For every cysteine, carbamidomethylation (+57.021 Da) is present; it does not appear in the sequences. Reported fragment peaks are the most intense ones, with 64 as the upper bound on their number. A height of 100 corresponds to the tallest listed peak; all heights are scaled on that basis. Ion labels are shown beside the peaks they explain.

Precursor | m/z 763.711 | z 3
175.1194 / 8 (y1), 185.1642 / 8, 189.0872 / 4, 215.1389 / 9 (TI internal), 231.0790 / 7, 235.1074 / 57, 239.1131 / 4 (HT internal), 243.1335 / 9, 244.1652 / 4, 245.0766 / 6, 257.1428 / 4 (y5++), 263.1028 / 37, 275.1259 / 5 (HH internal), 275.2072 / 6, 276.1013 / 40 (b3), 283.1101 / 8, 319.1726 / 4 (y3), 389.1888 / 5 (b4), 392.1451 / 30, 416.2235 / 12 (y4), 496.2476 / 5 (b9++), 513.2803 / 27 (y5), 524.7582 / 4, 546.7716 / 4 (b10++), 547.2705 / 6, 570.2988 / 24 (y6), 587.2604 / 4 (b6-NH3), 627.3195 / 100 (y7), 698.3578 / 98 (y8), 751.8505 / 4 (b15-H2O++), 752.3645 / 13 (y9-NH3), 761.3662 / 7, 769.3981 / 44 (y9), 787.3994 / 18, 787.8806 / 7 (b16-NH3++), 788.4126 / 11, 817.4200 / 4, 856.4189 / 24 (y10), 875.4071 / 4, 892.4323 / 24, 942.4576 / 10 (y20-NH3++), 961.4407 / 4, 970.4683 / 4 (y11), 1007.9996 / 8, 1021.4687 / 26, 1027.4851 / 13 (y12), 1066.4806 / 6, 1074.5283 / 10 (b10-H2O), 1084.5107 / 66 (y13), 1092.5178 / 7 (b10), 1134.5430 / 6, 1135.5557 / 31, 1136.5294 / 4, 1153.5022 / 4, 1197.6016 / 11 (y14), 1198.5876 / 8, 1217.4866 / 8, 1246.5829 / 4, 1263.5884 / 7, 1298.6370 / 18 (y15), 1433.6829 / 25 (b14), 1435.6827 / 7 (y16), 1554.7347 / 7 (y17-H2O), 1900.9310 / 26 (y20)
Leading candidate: SGMLNTIHHTIGGNSAAGGPPGSR
ID confidence: 99%
PTMs: none | Explained intensity: 64% | Cleavages seen: 17 of 23 | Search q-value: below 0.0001 | Species: Sordaria macrospora | Precursor neutral mass: 2288.111 Da | Stretches of unproven order: S1-M3, N5-H8, G22-S23

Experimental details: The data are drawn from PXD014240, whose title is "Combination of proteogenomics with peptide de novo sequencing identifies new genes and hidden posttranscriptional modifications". Taxon: Sordaria macrospora. Proteogenomics study refining the genome annotation of the model fungus Sordaria macrospora by combining database searches, six-frame translation and de novo peptide sequencing. Wild-type mycelium was grown in different media (BMM, CM, SWG) and for different times (2 to 7 days) to cover developmental and physiological states, including detection of A-to-I RNA editing events. Sample conditions: strain: R19027 (wild type); genotype: wild type; genome: PRJNA391581; material: mycelium; time: 7 days; medium: BMM liquid medium; method: trypsin digestion, pH 8. Proteolysis was carried out with trypsin.